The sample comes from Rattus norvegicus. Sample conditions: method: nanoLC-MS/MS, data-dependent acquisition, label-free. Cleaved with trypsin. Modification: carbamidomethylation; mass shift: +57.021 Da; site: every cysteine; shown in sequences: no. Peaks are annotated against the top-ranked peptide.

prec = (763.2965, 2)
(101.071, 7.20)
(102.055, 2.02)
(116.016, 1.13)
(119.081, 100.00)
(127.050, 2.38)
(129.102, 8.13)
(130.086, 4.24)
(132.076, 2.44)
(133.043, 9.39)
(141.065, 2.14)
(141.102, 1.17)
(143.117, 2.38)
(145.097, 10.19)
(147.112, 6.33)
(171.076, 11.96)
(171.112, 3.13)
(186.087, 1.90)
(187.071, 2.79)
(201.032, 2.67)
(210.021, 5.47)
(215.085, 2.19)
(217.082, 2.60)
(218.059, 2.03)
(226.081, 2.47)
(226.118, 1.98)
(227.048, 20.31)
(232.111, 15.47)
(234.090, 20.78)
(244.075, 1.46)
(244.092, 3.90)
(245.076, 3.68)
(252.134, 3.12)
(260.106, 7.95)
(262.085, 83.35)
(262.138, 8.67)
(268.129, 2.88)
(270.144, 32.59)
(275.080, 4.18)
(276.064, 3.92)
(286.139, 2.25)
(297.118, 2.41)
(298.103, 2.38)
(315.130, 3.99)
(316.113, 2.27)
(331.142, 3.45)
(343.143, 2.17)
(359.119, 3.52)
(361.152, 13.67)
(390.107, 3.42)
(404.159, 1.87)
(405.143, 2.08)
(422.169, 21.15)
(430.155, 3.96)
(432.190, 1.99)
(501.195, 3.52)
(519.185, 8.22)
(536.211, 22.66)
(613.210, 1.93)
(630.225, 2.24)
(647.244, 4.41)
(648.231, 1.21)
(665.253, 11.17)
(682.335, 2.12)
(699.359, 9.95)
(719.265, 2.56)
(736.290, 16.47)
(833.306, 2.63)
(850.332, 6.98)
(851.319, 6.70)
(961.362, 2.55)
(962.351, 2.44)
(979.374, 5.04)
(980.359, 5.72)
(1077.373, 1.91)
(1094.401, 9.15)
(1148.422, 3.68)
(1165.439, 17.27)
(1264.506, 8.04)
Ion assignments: 102.055 [imm(E)]; 129.102 [y1-H2O]; 130.086 [y1-NH3]; 133.043 [imm(C(cam))]; 143.117 [internal-VA-CO]; 147.112 [y1]; 171.112 [internal-VA]; 186.087 [internal-NA]; 187.071 [internal-AD]; 217.082 [internal-DE-CO]; 226.081 [internal-EN-H2O]; 232.111 [internal-CV-CO]; 234.090 [a2]; 244.075 [b2-H2O]; 244.092 [internal-EN]; 245.076 [internal-DE]; 260.106 [internal-CV]; 262.085 [b2]; 262.138 [y2]; 275.080 [internal-NC]; 276.064 [internal-CD]; 286.139 [internal-VAD]; 297.118 [internal-ENA-H2O]; 298.103 [internal-ADE-H2O]; 315.130 [internal-ENA]; 316.113 [internal-ADE]; 331.142 [internal-CVA]; 343.143 [b3-H2O]; 359.119 [internal-DEN]; 361.152 [b3]; 390.107 [internal-NCD]; 404.159 [y3-H2O]; 405.143 [y3-NH3]; 422.169 [y3]; 430.155 [internal-ADEN]; 432.190 [b4]; 519.185 [y4-NH3]; 536.211 [y4]; 647.244 [y5-H2O]; 648.231 [y5-NH3]; 665.253 [y5]; 719.265 [y6-NH3]; 736.290 [y6]; 833.306 [y7-NH3]; 850.332 [y7]; 961.362 [y8-H2O]; 962.351 [y8-NH3]; 979.374 [y8]; 1077.373 [y9-NH3]; 1094.401 [y9]; 1148.422 [y10-NH3]; 1165.439 [y10]; 1264.506 [y11]
Hits:
1) TCVADENAENCDK: 99%
Mods: only the fixed ones
Molecular formula: C57H92N18O27S2
Calculated monoisotopic mass: 1524.5821 Da
Precursor error: -2.4 ppm
Matched intensity: 62%
Cleavages seen: 11 of 12
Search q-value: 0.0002
Source protein: Albumin (Alb, P02770)
Position in protein: 76-88
Stretches of unproven order: T1-C2